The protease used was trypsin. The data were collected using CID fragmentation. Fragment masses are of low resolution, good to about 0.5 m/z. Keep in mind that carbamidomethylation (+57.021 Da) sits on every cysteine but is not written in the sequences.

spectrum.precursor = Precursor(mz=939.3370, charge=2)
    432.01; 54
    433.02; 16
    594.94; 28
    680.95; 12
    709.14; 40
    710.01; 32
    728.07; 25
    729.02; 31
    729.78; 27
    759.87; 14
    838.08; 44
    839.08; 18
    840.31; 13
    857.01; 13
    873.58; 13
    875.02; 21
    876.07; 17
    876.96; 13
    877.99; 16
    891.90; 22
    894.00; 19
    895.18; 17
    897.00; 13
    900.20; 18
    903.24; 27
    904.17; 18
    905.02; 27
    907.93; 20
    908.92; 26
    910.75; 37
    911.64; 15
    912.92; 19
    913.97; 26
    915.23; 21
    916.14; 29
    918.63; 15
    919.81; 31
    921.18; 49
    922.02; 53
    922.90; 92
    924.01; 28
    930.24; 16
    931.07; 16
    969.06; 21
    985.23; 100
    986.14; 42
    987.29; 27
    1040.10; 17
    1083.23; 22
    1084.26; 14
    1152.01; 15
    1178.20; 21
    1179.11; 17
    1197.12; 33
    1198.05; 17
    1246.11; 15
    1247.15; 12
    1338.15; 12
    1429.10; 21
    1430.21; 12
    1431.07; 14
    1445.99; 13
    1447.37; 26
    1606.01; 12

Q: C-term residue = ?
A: R = arginine.

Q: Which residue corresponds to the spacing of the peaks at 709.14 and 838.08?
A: The separation is 128.94, consistent with glutamate (E) at residue mass 129.04.

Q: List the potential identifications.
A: SCDSCANNMENYCPR
Probability correct: 99%

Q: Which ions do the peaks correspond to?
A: 432.01 = y3 | 433.02 = y3 13C | 594.94 = y4 | 680.95 = b6 | 709.14 = y5 | 838.08 = y6 | 839.08 = y6 13C | 908.92 = b8 | 930.24 = prec-H2O++ | 969.06 = y7 | 1040.10 = b9 | 1083.23 = y8 | 1084.26 = y8 13C | 1152.01 = b10-NH3 | 1197.12 = y9 | 1198.05 = y9 13C | 1429.10 = b12-NH3 | 1430.21 = b12-NH3 13C

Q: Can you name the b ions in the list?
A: b6, b8 and b9.

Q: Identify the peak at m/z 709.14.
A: m/z: 709.14 | Ion: y5 | Description: the last 5 residues (NYCPR), charge 1+

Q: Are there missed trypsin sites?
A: No.

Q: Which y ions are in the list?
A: y3, y4, y5, y6, y7, y8 and y9.